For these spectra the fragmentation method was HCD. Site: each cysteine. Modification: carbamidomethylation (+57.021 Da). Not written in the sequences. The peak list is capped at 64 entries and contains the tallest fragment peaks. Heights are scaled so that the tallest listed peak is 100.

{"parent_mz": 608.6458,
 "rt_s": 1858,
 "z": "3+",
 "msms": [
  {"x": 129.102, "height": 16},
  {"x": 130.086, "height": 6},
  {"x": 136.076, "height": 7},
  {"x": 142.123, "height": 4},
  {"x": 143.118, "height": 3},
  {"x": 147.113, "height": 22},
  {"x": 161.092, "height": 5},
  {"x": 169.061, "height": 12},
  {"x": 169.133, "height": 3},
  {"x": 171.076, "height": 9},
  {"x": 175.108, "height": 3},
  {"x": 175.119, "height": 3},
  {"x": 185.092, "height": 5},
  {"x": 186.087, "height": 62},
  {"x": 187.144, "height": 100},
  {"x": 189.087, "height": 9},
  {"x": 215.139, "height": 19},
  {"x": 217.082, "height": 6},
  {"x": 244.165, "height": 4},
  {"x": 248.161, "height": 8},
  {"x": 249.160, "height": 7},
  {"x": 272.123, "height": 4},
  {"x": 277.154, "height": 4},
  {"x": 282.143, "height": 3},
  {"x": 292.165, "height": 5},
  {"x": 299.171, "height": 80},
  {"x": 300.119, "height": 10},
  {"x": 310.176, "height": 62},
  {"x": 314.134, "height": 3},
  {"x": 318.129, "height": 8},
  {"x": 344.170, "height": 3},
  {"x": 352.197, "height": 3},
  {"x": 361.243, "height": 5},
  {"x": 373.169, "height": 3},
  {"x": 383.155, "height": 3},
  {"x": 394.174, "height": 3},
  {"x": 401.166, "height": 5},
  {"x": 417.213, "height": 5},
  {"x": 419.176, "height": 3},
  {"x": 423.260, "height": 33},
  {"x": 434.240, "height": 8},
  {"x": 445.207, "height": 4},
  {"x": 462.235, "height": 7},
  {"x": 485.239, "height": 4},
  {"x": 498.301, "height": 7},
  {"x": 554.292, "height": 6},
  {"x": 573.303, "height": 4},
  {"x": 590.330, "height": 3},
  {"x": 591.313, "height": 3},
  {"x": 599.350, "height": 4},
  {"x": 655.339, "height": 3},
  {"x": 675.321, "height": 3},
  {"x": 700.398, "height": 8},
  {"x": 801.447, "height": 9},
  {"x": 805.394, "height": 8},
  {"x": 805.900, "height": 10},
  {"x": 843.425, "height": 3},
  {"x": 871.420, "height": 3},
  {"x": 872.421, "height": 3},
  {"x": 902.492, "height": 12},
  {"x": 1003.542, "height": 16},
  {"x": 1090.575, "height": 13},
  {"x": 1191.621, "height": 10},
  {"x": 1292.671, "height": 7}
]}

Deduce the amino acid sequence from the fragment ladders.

Since the precursor at m/z 608.6458 has charge 3+, its neutral mass is 1822.916 Da.

With water plus a proton (19.018) as the starting point, the y ladder from the C-terminus reads:
y1 147.113: +128.095 = K
y2 248.161: +101.048 = T
y3 361.243: +113.082 = L/I
y4 498.301: +137.058 = H
y5 599.350: +101.049 = T
y6 700.398: +101.048 = T
y7 801.447: +101.049 = T
y8 902.492: +101.045 = T
y9 1003.542: +101.050 = T
y10 1090.575: +87.033 = S
y11 1191.621: +101.046 = T
y12 1292.671: +101.050 = T
From the end of the y ladder to the whole peptide (MH+): 531.25 = an unread stretch

These steps get as far as <531.25>TTSTTTTTHLTK, leaving the gaps open. L is written for L/I.

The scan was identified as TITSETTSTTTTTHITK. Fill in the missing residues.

531.25: TITSE, 531.254 by calculation
Its calculated mass is 1822.916 Da, and the precursor gives 1822.916.

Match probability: 99%
Matched peaks:
- 129.102: y(1)-H2O
- 130.086: y(1)-NH3
- 147.113: y(1)
- 187.144: a(2)
- 215.139: b(2)
- 248.161: y(2)
- 300.119: int TSE-H2O
- 318.129: int TSE
- 352.197: int THI
- 361.243: y(3)
- 419.176: int TSET
- 498.301: y(4)
- 599.350: y(5)
- 700.398: y(6)
- 801.447: y(7)
- 805.394: y(15)^2
- 805.900: y(15)^2+i
- 902.492: y(8)
- 1003.542: y(9)
- 1090.575: y(10)
- 1191.621: y(11)
- 1292.671: y(12)